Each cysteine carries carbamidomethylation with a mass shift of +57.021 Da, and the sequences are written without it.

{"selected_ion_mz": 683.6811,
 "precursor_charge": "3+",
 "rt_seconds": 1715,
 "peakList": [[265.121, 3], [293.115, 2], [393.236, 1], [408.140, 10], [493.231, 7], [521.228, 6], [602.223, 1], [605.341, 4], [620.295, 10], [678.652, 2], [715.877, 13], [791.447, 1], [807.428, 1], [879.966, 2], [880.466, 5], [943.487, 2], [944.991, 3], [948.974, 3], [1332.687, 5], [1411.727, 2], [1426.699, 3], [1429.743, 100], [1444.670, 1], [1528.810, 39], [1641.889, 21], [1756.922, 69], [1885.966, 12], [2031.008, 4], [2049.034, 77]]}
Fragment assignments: no assignments
Shortlist: no reliable match

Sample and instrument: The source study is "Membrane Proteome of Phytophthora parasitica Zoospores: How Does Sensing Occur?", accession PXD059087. The biological source of the sample is Phytophthora nicotianae. Recorded for this sample: material: zoospore cell body membrane fraction; time: zoospore stage; medium: V8 liquid medium, then 2% water agar for 7 days, zoospores released in water; extract: membrane-enriched (Mem-PER), SDS-PAGE gel band in-gel tryptic digest. Protein digestion was performed with trypsin. The instrument used was timsTOF Pro.